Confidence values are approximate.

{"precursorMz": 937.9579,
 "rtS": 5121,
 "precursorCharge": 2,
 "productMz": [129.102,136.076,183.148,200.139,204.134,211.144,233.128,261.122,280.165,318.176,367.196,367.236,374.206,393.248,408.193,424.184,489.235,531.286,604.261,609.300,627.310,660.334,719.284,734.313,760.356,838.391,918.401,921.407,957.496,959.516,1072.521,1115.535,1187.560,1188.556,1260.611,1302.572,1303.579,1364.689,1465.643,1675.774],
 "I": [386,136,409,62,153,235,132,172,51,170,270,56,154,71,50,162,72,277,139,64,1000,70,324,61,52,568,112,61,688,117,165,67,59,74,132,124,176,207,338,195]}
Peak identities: y2 = 204.134, y3 = 318.176, y6 = 531.286, y7 = 660.334, y10 = 957.496, y11 = 1072.521, y12 = 1187.560, y13 = 1302.572, y14 = 1465.643, y16 = 1675.774, y16++ = 838.391, b2 = 200.139, y1-H2O = 129.102, b3-NH3 = 280.165, b4-NH3 = 393.248, int. PI-CO = 183.148, int. PI = 211.144, int. PIY = 374.206, int. PIYD = 489.235, int. PIYDD = 604.261, int. PIYDDD = 719.284, Imm-Y = 136.076, y12 isotope = 1188.556, y13 isotope = 1303.579
Peptide call: AKPIYDDDPSLEGGVNGK
How sure: confident, 99%
Competing matches: none found
Elemental formula: C81H127N21O30
Bonds covered: 10 of 17
Protein match: DNA (cytosine-5)-methyltransferase 1 (DNMT1, P26358)
Measured neutral mass: 1873.901 Da

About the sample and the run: Sample source (organism): Homo sapiens. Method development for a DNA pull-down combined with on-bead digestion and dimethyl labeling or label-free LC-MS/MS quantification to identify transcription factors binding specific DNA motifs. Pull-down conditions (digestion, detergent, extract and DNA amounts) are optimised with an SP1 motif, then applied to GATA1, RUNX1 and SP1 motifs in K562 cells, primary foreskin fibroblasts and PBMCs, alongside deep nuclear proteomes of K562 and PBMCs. MS2 fragmentation method: HCD.